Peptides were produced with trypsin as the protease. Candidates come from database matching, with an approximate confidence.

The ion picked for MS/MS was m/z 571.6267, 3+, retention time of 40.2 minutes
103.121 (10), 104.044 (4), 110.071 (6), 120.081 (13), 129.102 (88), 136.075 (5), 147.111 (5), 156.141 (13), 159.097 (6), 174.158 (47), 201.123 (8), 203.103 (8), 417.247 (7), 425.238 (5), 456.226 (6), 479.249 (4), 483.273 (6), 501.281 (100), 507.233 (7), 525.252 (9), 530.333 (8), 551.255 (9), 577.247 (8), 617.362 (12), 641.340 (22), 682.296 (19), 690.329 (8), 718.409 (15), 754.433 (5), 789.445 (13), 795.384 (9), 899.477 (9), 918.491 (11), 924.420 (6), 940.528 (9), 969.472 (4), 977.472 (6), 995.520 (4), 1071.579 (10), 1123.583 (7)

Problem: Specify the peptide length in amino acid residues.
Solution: Peptide length = 15 residues.

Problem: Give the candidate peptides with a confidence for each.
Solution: LHGNEMLEATSLIER, probability 99%

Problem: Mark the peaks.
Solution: 682.296 is b6; 718.409 is y6; 789.445 is y7; 617.362 is y5; 918.491 is y8; 795.384 is b7; 551.255 is b5; 530.333 is y4; 417.247 is y3; 924.420 is b8; 110.071 is immonium H

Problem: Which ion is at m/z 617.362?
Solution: That's y5 at m/z 617.362, in other words the last 5 residues (SLIER), charge 1+.

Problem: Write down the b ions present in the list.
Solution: b5, b6, b7 and b8.